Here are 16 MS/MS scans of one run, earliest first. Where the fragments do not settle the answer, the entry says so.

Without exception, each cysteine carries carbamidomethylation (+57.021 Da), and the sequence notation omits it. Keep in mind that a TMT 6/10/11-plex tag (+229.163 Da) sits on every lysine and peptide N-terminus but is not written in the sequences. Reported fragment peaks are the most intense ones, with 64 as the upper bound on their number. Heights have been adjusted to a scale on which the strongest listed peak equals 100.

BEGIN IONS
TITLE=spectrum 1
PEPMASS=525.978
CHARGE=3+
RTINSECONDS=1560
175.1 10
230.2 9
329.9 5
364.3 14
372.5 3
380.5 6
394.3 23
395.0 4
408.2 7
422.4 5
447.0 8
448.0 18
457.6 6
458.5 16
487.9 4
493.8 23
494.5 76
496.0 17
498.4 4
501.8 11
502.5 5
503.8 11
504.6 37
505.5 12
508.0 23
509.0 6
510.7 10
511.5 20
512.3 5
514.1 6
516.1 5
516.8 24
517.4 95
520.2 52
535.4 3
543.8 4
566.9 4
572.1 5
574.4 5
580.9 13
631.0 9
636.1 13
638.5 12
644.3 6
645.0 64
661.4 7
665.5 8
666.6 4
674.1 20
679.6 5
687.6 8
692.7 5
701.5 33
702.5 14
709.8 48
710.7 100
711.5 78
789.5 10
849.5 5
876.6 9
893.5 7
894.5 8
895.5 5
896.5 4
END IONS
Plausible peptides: {"AKEQSGTQIR": "confident"}
Peak labels: {"175.1": "y1+", "394.3": "b3++", "458.5": "b4++", "501.8": "b5++", "517.4": "y4+", "520.2": "prec-H2O+++", "574.4": "y5+", "580.9": "b7++", "636.1": "b8-H2O++", "638.5": "y9++", "645.0": "b8++", "661.4": "y6+", "701.5": "b9++", "789.5": "y7+"}

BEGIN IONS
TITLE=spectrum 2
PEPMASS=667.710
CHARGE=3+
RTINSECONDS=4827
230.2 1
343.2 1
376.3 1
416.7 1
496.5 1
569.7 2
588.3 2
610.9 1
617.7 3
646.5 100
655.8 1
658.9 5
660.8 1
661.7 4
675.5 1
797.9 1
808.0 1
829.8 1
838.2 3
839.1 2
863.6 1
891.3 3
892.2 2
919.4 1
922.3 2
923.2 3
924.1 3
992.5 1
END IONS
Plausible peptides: {"IVEYEKEM[Oxidation]EK": "fairly confident"}
Peak labels: {"661.7": "prec-H2O+++"}

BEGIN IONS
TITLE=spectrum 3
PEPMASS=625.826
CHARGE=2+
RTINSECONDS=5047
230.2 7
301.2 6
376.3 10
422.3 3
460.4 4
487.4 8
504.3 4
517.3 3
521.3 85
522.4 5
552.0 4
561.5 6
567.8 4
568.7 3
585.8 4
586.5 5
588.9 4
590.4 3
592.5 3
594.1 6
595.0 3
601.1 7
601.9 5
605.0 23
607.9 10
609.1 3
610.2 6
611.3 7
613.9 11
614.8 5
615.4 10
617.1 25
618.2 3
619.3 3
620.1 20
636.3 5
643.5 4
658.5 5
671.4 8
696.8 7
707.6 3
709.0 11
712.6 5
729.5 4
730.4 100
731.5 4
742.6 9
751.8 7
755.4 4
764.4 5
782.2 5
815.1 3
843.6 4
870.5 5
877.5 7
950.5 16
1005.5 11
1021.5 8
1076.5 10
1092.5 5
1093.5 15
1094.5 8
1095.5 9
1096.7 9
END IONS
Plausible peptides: {"AWQDFQAR": "confident"}
Peak labels: {"301.2": "b1+", "487.4": "b2+", "504.3": "y4-NH3+", "521.3": "y4+", "522.4": "y4+ isotope", "615.4": "b3+", "617.1": "prec-H2O++", "619.3": "y5-NH3+", "636.3": "y5+", "730.4": "b4+", "731.5": "b4+ isotope", "764.4": "y6+", "877.5": "b5+", "950.5": "y7+", "1005.5": "b6+", "1076.5": "b7+"}

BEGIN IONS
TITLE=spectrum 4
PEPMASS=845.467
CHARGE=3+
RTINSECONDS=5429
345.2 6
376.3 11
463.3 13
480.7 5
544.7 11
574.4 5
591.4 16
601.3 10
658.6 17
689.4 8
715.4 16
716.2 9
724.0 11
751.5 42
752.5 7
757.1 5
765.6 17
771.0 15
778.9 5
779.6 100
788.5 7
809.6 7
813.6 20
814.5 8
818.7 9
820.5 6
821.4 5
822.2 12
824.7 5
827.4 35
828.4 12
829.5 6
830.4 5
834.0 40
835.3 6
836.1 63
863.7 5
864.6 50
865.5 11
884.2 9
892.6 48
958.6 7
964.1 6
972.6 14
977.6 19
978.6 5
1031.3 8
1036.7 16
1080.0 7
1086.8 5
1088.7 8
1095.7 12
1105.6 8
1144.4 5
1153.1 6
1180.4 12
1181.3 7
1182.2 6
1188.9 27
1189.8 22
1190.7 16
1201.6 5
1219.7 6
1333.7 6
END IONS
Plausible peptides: {"DEKEQLNNQILCQSK": "confident"}
Peak labels: {"345.2": "b1+", "376.3": "y1+", "463.3": "y2+", "574.4": "y3-NH3+", "591.4": "y3+", "601.3": "b6++ or y8-H2O++", "658.6": "b7++ or y9-H2O++", "724.0": "y10++", "751.5": "y4+", "752.5": "y4+ isotope", "779.6": "b9++", "813.6": "b3-H2O+", "827.4": "b10-H2O++ or b10-NH3++", "836.1": "b10++", "864.6": "y5+", "865.5": "y5+ isotope", "892.6": "b11++", "972.6": "b12++", "977.6": "y6+", "978.6": "y6+ isotope", "1031.3": "y13++", "1036.7": "b13++", "1086.8": "y14-H2O++", "1088.7": "b5+", "1095.7": "y14++", "1105.6": "y7+", "1201.6": "b6+", "1219.7": "y8+", "1333.7": "y9+"}

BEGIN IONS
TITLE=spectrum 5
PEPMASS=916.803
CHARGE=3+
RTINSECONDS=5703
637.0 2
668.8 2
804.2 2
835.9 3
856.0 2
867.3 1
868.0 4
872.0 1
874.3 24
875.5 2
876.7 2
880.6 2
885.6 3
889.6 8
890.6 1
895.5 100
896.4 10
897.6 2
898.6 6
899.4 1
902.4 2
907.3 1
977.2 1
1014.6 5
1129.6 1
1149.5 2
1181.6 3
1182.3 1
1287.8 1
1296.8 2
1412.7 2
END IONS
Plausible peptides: {"EGM[Oxidation]LM[Oxidation]GVKPGEDASGPAEDLVR": "fairly confident"}
Peak labels: {"668.8": "b8++", "868.0": "b12++", "876.7": "y15-H2O++", "880.6": "b6+", "885.6": "y15++", "1014.6": "y10+", "1129.6": "y11+", "1181.6": "b19++", "1412.7": "y14+"}

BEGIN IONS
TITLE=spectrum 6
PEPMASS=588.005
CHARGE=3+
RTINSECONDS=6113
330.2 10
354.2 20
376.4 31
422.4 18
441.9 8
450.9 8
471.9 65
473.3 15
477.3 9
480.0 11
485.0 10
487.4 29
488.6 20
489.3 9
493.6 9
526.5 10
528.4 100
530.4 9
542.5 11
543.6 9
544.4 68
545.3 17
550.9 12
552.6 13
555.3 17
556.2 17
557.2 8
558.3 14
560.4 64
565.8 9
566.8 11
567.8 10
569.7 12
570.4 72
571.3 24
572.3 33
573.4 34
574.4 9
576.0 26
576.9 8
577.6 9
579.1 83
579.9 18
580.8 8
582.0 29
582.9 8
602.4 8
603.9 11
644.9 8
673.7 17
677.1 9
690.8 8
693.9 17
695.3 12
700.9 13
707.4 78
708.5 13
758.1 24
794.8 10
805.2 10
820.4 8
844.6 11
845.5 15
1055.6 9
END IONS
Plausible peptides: {"AGDSAVLVLPPSPGPR": "fairly confident"}
Peak labels: {"330.2": "a2+", "471.9": "b8++", "473.3": "b3+", "528.4": "b9++", "560.4": "b4+", "707.4": "y7+", "708.5": "y7+ isotope", "820.4": "y8+", "1055.6": "b9+"}

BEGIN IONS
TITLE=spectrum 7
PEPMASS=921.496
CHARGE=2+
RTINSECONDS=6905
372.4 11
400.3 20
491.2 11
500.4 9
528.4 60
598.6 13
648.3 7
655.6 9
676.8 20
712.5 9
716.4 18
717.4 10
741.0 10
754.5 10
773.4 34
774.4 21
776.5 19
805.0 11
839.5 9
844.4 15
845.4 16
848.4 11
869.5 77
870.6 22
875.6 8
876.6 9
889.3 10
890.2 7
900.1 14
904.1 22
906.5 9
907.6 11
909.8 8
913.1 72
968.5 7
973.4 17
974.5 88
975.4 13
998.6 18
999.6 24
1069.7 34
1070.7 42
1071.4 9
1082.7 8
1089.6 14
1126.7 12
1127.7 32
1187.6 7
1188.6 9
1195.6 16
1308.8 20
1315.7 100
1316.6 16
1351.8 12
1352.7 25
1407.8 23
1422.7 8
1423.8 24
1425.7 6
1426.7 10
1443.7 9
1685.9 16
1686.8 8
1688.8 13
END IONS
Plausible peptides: {"LQLATLEAGPGAAGAGSE": "fairly confident"}
Peak labels: {"491.2": "y6+", "655.6": "b4+", "716.4": "y9+", "717.4": "y9+ isotope", "773.4": "y10+", "774.4": "y10+ isotope", "844.4": "y11+", "869.5": "b6+", "870.6": "b6+ isotope", "973.4": "y12+", "998.6": "b7+", "1069.7": "b8+", "1126.7": "b9+", "1187.6": "y14+", "1351.8": "b12+", "1422.7": "b13+"}

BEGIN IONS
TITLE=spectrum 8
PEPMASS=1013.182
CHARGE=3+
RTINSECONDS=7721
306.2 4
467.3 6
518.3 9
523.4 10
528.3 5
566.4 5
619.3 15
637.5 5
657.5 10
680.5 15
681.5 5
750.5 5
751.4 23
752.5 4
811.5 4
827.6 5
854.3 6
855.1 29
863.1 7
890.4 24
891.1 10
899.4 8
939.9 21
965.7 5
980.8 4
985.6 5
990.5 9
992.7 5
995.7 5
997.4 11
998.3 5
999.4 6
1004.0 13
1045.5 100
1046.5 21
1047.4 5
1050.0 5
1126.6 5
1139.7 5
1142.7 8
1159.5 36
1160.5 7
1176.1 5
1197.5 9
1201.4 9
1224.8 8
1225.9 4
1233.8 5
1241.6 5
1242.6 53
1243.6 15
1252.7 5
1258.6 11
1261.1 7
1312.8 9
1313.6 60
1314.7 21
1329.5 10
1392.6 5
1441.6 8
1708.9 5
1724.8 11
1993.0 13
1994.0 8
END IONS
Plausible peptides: {"QLPMEAETLAPVQAAVNPPTMTPDMR": "fairly confident"}
Peak labels: {"306.2": "y2+", "518.3": "y4+", "523.4": "y9++", "619.3": "y5+", "657.5": "b10++", "855.1": "b14++", "863.1": "y16++", "890.4": "b15++", "899.4": "b6+", "939.9": "b16++", "1045.5": "y9+", "1046.5": "y9+ isotope", "1159.5": "y10+", "1160.5": "y10+ isotope", "1201.4": "b21-H2O++", "1241.6": "y11-NH3+", "1242.6": "b9+", "1243.6": "b9+ isotope", "1258.6": "y11+", "1313.6": "b10+", "1314.7": "b10+ isotope", "1329.5": "y12+", "1392.6": "b11-H2O+", "1708.9": "b14+", "1724.8": "y16+", "1993.0": "b17+", "1994.0": "b17+ isotope"}

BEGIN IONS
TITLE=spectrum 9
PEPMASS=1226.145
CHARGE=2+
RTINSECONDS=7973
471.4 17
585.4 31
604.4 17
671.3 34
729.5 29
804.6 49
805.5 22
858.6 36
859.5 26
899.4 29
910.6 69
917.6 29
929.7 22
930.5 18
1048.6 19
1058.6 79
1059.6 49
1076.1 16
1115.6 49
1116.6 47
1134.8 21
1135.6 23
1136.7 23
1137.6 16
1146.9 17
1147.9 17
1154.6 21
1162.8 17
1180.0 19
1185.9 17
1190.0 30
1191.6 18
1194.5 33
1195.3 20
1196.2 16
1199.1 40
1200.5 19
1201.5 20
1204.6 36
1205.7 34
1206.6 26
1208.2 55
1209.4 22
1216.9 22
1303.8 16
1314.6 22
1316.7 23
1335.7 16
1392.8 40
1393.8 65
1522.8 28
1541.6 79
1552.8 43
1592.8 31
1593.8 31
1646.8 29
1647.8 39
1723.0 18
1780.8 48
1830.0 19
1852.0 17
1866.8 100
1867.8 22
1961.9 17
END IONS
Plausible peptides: {"IQEEEAEGISSMLSLNNK selected as M+1": "fairly confident"}
Peak labels: {"471.4": "b2+", "604.4": "y3+", "729.5": "b4+", "804.6": "y5+", "805.5": "y5+ isotope", "858.6": "b5+", "917.6": "y6+", "929.7": "b6+", "1048.6": "y7+", "1058.6": "b7+", "1059.6": "b7+ isotope", "1115.6": "b8+", "1135.6": "y8+", "1216.9": "prec-H2O++", "1335.7": "y10+", "1392.8": "y11+", "1592.8": "y13+", "1593.8": "y13+ isotope", "1646.8": "b13+", "1830.0": "b15-NH3+", "1961.9": "y16-H2O+"}

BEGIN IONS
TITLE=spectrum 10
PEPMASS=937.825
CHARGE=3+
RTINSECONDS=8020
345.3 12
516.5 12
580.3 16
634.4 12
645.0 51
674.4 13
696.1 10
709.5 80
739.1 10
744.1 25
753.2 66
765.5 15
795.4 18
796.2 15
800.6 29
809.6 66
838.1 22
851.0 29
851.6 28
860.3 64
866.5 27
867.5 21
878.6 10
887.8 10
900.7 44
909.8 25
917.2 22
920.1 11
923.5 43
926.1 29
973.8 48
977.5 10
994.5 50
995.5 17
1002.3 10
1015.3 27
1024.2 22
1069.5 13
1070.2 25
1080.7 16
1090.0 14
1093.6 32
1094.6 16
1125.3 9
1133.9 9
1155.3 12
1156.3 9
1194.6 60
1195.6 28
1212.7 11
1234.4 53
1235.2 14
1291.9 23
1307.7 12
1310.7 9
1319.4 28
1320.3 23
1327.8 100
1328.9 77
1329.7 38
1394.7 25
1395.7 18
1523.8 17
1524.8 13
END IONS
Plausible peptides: {"DSLEKQEESITVQTMMNTLR": "confident"}
Peak labels: {"345.3": "b1+", "516.5": "b5++", "580.3": "b6++", "634.4": "y5+", "645.0": "b7++", "674.4": "b4+", "709.5": "b8++", "753.2": "b9++", "765.5": "y6+", "800.6": "b10-H2O++", "809.6": "b10++", "851.0": "b11-H2O++", "860.3": "b11++", "866.5": "y7+", "900.7": "b12-H2O++", "909.8": "b12++", "973.8": "b13++", "977.5": "y8-NH3+", "994.5": "y8+", "995.5": "y8+ isotope", "1015.3": "b14-H2O++", "1024.2": "b14++", "1069.5": "y16++", "1080.7": "b15-H2O++", "1090.0": "b15++", "1093.6": "y9+", "1094.6": "y9+ isotope", "1125.3": "y17-H2O++", "1155.3": "b16++", "1194.6": "y10+", "1195.6": "y10+ isotope", "1234.4": "y19++", "1307.7": "y11+", "1319.4": "b19++", "1394.7": "y12+", "1395.7": "y12+ isotope", "1523.8": "y13+", "1524.8": "y13+ isotope"}

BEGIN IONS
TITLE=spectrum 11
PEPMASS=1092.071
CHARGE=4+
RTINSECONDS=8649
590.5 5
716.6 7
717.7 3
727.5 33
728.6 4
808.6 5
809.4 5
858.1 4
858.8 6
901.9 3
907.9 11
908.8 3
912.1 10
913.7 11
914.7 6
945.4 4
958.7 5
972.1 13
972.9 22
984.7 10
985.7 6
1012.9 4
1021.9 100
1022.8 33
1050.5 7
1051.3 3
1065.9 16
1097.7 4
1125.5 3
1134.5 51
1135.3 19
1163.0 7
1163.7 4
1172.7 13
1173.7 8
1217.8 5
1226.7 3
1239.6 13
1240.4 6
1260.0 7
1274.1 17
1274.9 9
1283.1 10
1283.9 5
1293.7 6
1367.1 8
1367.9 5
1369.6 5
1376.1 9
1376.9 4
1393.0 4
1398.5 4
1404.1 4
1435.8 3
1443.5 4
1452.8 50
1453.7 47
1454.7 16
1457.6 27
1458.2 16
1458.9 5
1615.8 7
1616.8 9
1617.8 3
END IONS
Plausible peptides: {"ELEDLEVDGQKVEVPQPLSWYPEELAWHTNLSR": "confident"}
Peak labels: {"590.5": "y5+", "716.6": "b4+", "717.7": "b4+ isotope", "727.5": "y6+", "728.6": "y6+ isotope", "858.1": "b11++", "907.9": "b12++", "913.7": "y7+", "914.7": "y7+ isotope", "958.7": "b6+", "972.1": "b13++", "984.7": "y8+", "985.7": "y8+ isotope", "1021.9": "b14++", "1097.7": "y9+", "1134.5": "b16++", "1172.7": "b8+", "1173.7": "b8+ isotope", "1226.7": "y10+", "1239.6": "b18++", "1283.1": "b19++", "1367.1": "b20-H2O++", "1376.1": "b20++", "1435.8": "y12-NH3+", "1452.8": "y12+", "1453.7": "y12+ isotope", "1457.6": "b21++", "1615.8": "y13+", "1616.8": "y13+ isotope"}

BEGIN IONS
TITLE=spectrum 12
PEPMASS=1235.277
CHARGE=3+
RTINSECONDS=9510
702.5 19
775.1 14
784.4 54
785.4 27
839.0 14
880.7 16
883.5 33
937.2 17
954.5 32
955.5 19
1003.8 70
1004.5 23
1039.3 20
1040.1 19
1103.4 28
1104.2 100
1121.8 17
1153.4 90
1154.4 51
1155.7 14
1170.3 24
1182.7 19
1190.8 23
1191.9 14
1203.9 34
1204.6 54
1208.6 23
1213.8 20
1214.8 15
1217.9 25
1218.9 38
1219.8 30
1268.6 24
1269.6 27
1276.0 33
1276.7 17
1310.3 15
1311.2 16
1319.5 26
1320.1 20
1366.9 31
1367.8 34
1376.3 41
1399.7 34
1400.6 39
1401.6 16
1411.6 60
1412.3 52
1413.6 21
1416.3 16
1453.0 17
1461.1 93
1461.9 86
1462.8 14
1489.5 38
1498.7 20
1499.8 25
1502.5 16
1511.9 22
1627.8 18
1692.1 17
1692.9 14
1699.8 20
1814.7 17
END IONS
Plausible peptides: {"KM[Oxidation]DLIDLEDETIDAEVMNSLAVTMDDFR": "fairly confident"}
Peak labels: {"784.4": "y6+", "785.4": "y6+ isotope", "839.0": "b10++", "883.5": "y7+", "954.5": "y8+", "955.5": "y8+ isotope", "1003.8": "b13++", "1039.3": "b14++", "1153.4": "b16++", "1190.8": "b6+", "1191.9": "b6+ isotope", "1218.9": "b17++", "1268.6": "y11+", "1276.0": "b18++", "1310.3": "b19-H2O++", "1319.5": "b19++", "1366.9": "b20-H2O++", "1399.7": "y12+", "1411.6": "b21++", "1461.1": "b22++", "1498.7": "y13+", "1502.5": "b23-H2O++", "1627.8": "y14+", "1692.1": "b26++"}

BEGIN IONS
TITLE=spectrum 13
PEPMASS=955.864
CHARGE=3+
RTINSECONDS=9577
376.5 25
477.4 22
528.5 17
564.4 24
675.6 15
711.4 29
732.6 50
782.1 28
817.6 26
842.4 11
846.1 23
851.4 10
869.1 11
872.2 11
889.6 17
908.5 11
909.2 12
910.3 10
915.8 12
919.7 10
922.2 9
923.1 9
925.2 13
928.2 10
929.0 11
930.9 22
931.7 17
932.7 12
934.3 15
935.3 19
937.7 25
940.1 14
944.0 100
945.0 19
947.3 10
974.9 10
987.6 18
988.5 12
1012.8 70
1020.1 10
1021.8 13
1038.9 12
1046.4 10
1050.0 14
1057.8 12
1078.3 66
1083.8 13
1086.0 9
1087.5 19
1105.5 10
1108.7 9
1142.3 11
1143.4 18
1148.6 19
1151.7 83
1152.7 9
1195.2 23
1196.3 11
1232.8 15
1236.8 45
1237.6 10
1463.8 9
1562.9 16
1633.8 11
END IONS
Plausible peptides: {"FPLGSYTIQNIVAGSTYLFSTK": "fairly confident"}
Peak labels: {"376.5": "y1+", "477.4": "y2+", "564.4": "y3+", "711.4": "y4+", "732.6": "b11++", "782.1": "b12++", "817.6": "b13++", "846.1": "b14++", "889.6": "b15++", "940.1": "b16++", "987.6": "y6+", "988.5": "y6+ isotope", "1012.8": "b17-H2O++", "1021.8": "b17++", "1078.3": "b18++", "1108.7": "b8+", "1151.7": "b19++", "1195.2": "b20++", "1232.8": "y9+", "1236.8": "b9+", "1237.6": "b9+ isotope", "1463.8": "b11+", "1562.9": "b12+", "1633.8": "b13+"}

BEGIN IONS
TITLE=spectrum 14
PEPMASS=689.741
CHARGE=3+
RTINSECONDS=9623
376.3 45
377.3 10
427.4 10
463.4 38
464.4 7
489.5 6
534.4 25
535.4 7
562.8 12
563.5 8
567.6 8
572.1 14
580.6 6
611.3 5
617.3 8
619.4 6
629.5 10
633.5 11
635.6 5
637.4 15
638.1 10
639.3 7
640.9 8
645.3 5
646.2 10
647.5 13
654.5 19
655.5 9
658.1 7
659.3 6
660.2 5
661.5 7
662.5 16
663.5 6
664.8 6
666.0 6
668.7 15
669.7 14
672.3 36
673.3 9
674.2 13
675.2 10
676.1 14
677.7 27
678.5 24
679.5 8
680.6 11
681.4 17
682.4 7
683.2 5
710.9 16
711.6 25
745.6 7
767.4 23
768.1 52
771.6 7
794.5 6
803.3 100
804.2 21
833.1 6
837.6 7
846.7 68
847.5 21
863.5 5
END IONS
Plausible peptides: {"MLQLVGVTAMFIASK": "fairly confident"}
Peak labels: {"376.3": "y1+", "377.3": "y1+ isotope", "463.4": "y2+", "464.4": "y2+ isotope", "534.4": "y3+", "535.4": "y3+ isotope", "572.1": "b9++", "629.5": "y4-H2O+", "637.4": "b10++", "647.5": "y4+", "710.9": "b11++", "767.4": "b12++", "794.5": "y5+", "803.3": "b13++", "846.7": "b14++"}

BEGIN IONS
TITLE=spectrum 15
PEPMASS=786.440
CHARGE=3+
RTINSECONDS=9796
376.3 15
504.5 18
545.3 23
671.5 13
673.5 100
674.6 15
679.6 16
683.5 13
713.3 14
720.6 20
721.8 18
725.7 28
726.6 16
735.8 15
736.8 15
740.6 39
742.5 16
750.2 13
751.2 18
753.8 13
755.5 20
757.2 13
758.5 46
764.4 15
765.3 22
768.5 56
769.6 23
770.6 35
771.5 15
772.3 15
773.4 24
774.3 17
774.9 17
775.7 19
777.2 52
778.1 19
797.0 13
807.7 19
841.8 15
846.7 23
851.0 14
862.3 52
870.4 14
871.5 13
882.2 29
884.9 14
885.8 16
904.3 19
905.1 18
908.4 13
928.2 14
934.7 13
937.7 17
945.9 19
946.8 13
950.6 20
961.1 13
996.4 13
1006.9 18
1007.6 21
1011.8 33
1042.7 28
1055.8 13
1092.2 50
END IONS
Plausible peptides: {"FTVTYTLLNNLQDFLAVR": "tentative"}
Peak labels: {"720.6": "y6+", "755.5": "b11++", "950.6": "b14++", "1042.7": "b16++", "1092.2": "b17++"}

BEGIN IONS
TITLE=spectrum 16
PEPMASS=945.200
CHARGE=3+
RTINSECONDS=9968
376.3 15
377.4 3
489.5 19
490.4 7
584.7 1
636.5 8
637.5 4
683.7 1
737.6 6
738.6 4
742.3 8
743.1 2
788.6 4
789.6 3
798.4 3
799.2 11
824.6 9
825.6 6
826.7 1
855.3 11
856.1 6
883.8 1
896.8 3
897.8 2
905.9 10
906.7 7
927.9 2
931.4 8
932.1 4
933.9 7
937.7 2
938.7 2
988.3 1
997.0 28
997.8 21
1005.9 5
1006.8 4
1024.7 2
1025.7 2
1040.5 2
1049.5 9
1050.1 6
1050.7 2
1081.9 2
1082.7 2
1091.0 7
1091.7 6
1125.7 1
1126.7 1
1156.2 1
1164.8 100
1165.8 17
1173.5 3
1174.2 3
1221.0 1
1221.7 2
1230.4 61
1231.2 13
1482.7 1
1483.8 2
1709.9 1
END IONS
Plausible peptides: {"VDLFMGQFSEVLLTSISTFIK": "fairly confident"}
Peak labels: {"376.3": "y1+", "377.4": "y1+ isotope", "489.5": "y2+", "490.4": "y2+ isotope", "636.5": "y3+", "637.5": "y3+ isotope", "737.6": "y4+", "742.3": "b11++", "798.4": "b12++", "824.6": "y5+", "825.6": "y5+ isotope", "855.3": "b13++", "905.9": "b14++", "937.7": "y6+", "938.7": "y6+ isotope", "997.0": "b16-H2O++ or b16-NH3++", "1005.9": "b16++", "1024.7": "y7+", "1049.5": "b17++", "1125.7": "y8+", "1173.5": "b19++"}

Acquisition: The sample was taken from Homo sapiens. The proteins had been digested by trypsin. The instrument in this experiment was Orbitrap Fusion Lumos; ions were fragmented by CID. Fragment m/z values are accurate only to about 0.5.